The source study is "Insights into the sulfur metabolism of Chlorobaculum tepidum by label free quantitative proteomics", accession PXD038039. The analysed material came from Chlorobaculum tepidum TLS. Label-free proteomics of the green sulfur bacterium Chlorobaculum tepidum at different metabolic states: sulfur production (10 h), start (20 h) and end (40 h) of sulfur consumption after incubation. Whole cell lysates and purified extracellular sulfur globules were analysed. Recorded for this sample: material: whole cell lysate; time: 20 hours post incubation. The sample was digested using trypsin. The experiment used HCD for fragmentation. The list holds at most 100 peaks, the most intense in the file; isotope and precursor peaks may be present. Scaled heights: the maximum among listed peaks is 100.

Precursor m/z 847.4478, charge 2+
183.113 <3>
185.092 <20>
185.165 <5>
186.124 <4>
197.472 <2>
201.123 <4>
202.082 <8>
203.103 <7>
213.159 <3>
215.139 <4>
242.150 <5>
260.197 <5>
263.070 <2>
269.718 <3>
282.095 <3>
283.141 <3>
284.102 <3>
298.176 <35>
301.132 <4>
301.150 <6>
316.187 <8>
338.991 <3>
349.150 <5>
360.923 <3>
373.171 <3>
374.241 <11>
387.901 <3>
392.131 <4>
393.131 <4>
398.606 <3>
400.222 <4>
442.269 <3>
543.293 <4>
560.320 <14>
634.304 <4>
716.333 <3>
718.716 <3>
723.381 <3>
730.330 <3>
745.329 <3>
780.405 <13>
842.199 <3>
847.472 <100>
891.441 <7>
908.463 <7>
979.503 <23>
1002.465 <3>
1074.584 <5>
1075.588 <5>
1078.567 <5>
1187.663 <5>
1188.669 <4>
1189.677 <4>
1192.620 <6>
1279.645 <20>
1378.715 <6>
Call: TTLVSNVAQGYWNLK
Probability correct: 0.99
Mass error: -1.5 ppm | Share of listed intensity explained: 54% | Bond coverage: 12 of 14 | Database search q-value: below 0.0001 | Source protein: Multidrug resistance protein, FusA/NodT family (CT1286, Q8KCX1) | Protein positions: 176-190 | Organism: Chlorobaculum tepidum | Residues whose order the peaks leave open: L14-K15
Labelled peaks:
| m/z | ion |
|---|---|
| 260.197 | y2 |
| 374.241 | y3 |
| 560.320 | y4 |
| 723.381 | y5 |
| 780.405 | y6 |
| 908.463 | y7 |
| 979.503 | y8 |
| 1078.567 | y9 |
| 1192.620 | y10 |
| 1279.645 | y11 |
| 1378.715 | y12 |
| 203.103 | b2 |
| 316.187 | b3 |
| 543.293 | y4-NH3 |
| 891.441 | y7-NH3 |
| 185.092 | b2-H2O |
| 298.176 | b3-H2O |
| 185.165 | int(LV-CO) |
| 202.082 | int(SN) |
| 213.159 | int(LV) |
| 215.139 | int(TL) |
| 283.141 | int(VSN-H2O) |
| 301.132 | int(WN) |
| 301.150 | int(VSN) |
| 349.150 | int(QGY) |
| 400.222 | int(VSNV) |